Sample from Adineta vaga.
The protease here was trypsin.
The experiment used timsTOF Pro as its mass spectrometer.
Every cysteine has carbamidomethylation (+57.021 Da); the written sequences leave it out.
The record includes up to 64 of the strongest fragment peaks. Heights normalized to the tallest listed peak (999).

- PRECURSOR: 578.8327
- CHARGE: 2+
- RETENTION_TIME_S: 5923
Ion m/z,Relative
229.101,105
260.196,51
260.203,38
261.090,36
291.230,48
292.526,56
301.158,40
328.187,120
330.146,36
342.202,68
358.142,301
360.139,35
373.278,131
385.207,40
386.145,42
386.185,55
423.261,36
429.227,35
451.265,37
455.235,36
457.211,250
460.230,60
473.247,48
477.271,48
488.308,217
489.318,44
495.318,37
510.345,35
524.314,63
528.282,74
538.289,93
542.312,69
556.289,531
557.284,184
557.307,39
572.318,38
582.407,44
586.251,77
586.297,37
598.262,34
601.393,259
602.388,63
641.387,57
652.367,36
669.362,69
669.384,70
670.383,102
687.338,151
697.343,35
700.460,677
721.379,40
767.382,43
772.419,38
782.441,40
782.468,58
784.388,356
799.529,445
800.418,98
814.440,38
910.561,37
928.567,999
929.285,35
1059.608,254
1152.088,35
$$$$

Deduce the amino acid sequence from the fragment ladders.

Precursor neutral mass is 1155.651 Da (m/z 578.8327, charge state 2+).

y ions, from the C-terminus, starting at water plus a proton (19.018):
y2 260.196: +241.178 = a gap, perhaps K + L/I
y3 373.278: +113.082 = L/I
y4 488.308: +115.030 = D
y5 601.393: +113.085 = L/I
y6 700.460: +99.067 = V
y7 799.529: +99.069 = V
y8 928.567: +129.038 = E
y9 1059.608: +131.041 = M
Final y -> MH+: 97.05 = P

Starting from a proton (1.007), the b series reads from the N-terminus:
b2 229.101: +228.094 = a gap, perhaps D + L/I, or E + V, or M + P, or N + N
b3 358.142: +129.041 = E
b4 457.211: +99.069 = V
b6 669.362: +212.151 = a gap, perhaps L/I + V
b7 784.388: +115.026 = D
From the last b ion up to MH+ less water: 354.26 = residues left unassigned

From these steps alone: PMEVVLDL<241.178>. L is written for L/I.

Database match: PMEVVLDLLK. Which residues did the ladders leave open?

LK weighs 241.179, for the gap of 241.178.
Its calculated mass is 1155.657 Da, and the precursor gives 1155.651.

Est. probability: 99%
Annotated peaks: y8 = 928.567, y6 = 700.460, y7 = 799.529, b7 = 784.388, b3 = 358.142, y5 = 601.393, y9 = 1059.608, b4 = 457.211, y4 = 488.308, y3 = 373.278, int(EVV) = 328.187, b2 = 229.101, b6 = 669.362, int(LDL) = 342.202, y2 = 260.196, y8-H2O = 910.561, int(ME) = 261.090, a3 = 330.146